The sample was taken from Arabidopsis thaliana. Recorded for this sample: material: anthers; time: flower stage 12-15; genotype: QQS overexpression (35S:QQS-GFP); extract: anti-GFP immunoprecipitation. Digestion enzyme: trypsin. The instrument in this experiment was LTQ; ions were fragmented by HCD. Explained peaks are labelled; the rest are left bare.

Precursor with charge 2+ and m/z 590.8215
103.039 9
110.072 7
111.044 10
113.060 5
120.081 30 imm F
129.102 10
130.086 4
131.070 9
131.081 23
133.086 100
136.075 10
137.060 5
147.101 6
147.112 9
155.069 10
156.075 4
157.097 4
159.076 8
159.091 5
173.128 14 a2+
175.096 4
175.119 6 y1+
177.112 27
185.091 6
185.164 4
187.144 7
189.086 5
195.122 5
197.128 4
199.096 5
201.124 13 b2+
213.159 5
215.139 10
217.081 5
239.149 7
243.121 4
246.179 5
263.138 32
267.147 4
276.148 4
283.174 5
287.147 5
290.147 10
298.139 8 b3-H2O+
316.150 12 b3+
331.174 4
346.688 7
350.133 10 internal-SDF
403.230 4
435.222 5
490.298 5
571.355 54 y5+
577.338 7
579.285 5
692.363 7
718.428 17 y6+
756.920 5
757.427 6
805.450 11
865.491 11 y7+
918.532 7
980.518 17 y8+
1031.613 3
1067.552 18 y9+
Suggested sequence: ISDFFPVLSR
P(correct): 0.99
PTMs: none
Formula: C56H85N13O15
Monoisotopic mass: 1179.6288 Da
Precursor mass error: -0.3 ppm
Backbone bonds with an ion: 6 of 9
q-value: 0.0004
Stretches of unproven order: P6-S9